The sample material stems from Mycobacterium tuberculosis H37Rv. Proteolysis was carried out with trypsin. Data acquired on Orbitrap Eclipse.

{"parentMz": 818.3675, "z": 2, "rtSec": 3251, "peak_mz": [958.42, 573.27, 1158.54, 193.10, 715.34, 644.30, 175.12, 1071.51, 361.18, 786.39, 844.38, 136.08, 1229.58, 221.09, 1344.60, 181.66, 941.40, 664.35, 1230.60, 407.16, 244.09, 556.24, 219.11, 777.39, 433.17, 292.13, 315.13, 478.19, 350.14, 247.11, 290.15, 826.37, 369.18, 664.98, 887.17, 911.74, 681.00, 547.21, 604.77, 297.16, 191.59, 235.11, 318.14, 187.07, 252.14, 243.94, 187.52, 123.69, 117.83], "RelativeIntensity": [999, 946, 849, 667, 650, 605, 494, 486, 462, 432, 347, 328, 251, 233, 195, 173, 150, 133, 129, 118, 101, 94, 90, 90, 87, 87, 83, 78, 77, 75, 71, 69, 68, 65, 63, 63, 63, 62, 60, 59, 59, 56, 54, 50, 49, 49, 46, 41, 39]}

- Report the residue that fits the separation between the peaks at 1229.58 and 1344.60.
  They sit 115.02 apart, and that matches aspartate (D) (residue mass 115.03).

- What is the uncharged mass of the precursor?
  1634.720 Da. Working: subtract the proton mass 1.00728 from the m/z, then multiply by 2.

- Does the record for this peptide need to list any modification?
  None.

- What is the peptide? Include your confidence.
  GYADASLNEAAPDADR (near certain)

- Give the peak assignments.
  175.12 -> y1; 290.15 -> y2; 361.18 -> y3; 573.27 -> y5; 644.30 -> y6; 715.34 -> y7; 844.38 -> y8; 958.42 -> y9; 1071.51 -> y10; 1158.54 -> y11; 1229.58 -> y12; 1344.60 -> y13; 221.09 -> b2; 292.13 -> b3; 407.16 -> b4; 478.19 -> b5; 556.24 -> y5-NH3; 826.37 -> y8-H2O; 941.40 -> y9-NH3; 547.21 -> b6-H2O; 193.10 -> a2; 187.07 -> int AD; 235.11 -> int YA; 244.09 -> int NE; 315.13 -> int NEA; 350.14 -> int YAD; 369.18 -> int EAAP; 136.08 -> imm Y

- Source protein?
  Uncharacterized protein Rv3412 (Rv3412, P9WKY9), residues 117 to 132.

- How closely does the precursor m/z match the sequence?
  We calculate m/z 818.3659, so the error is +2.0 ppm.

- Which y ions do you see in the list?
  y1, y2, y3, y5, y6, y7, y8, y9, y10, y11, y12 and y13.

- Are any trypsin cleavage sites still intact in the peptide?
  No.